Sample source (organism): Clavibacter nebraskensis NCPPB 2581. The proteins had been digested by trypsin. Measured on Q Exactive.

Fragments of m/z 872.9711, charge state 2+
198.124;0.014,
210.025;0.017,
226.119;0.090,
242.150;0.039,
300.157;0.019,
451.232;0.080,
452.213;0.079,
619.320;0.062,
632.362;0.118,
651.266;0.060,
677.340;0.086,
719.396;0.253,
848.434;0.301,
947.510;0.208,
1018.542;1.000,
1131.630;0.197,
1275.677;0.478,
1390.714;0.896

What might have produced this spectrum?
AGIIDGSIAVESPSSLTK (confident)

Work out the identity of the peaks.
1018.542 is y10, 1390.714 is y14, 1275.677 is y13, 848.434 is y8, 719.396 is y7, 947.510 is y9, 1131.630 is y11, 632.362 is y6, 242.150 is b3, 300.157 is internal AVE

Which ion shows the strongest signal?
m/z 1018.542 is assigned as y10, that is, the last 10 residues (AVESPSSLTK), charge 1+.

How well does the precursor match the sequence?
The expected m/z is 872.9700, making the error +1.3 ppm.

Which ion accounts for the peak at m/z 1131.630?
m/z 1131.630 = y11; the last 11 residues (IAVESPSSLTK), charge 1+.

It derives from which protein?
ABC transporter, substrate-binding protein (CMN_00938, A0AAI8ZH81), residues 347 to 364.